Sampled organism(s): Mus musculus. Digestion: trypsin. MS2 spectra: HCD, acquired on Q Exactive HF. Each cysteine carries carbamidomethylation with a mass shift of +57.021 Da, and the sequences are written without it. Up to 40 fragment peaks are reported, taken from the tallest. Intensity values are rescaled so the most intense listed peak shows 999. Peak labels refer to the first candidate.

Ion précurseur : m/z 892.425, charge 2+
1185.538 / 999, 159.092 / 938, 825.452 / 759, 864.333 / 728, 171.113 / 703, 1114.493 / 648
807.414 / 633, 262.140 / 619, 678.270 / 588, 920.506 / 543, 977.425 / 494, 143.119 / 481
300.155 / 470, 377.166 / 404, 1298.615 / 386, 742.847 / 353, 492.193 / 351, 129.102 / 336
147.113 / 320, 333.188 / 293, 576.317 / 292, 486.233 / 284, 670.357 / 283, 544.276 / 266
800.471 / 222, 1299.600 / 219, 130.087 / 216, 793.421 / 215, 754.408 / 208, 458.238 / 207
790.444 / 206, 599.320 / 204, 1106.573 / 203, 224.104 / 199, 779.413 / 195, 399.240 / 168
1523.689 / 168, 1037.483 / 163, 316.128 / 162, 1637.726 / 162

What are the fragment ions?
147.113 -> y1 +K | 262.140 -> y2 +D | 377.166 -> y3 +D | 492.193 -> y4 +D | 678.270 -> y5 +W | 977.425 -> y7 +IW | 1114.493 -> y8 +H | 1185.538 -> y9 +A | 1298.615 -> y10 +L | 742.847 -> y11++ +W | 171.113 -> b2 +GL | 300.155 -> b3 +E | 486.233 -> b4 +W | 599.320 -> b5 +L | 670.357 -> b6 +A | 807.414 -> b7 +H | 920.506 -> b8 +I | 1106.573 -> b9 +W | 1637.726 -> b13 | 129.102 -> y1-H2O | 130.087 -> y1-NH3 | 143.119 -> a2 | 458.238 -> a4 | 316.128 -> int EW | 159.092 -> imm. W

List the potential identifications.
1) GLEWLAHIWWDDDK, probability 99%

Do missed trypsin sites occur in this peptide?
Count: 0.

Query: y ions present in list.
y1, y2, y3, y4, y5, y7, y8, y9, y10 and y11.

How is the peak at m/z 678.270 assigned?
m/z 678.270 is due to y5, that is, the last 5 residues (WDDDK), charge 1+.